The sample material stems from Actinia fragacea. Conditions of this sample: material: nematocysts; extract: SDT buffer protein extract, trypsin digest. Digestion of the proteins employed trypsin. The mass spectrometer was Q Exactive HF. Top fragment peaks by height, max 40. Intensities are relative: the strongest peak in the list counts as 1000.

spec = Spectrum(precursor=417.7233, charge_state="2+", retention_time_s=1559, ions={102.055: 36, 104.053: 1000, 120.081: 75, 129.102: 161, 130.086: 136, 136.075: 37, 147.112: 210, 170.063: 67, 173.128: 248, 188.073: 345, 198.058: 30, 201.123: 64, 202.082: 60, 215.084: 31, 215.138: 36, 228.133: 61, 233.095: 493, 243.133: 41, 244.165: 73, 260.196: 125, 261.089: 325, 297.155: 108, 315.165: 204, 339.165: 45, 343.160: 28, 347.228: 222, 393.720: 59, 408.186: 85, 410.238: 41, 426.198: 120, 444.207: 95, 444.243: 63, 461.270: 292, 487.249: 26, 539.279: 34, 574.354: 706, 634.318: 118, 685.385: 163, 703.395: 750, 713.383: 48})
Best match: MEINSLK
Match probability: 99%
Elemental formula: C35H63N9O12S
Calculated monoisotopic mass: 833.4317 Da
Cleavages seen: 6 of 6
Order not shown by the fragments: none
Identified fragments:
102.055 immonium E
104.053 immonium M
129.102 y(1)-H2O+
130.086 y(1)-NH3+
147.112 y(1)+
173.128 internal SL-CO
201.123 internal SL
202.082 internal NS
215.138 internal EI-CO
228.133 internal IN
233.095 a(2)+
243.133 internal EI
260.196 y(2)+
261.089 b(2)+
297.155 internal INS-H2O
315.165 internal INS
347.228 y(3)+
444.207 internal EINS
444.243 y(4)-NH3+
461.270 y(4)+
574.354 y(5)+
685.385 y(6)-H2O+
703.395 y(6)+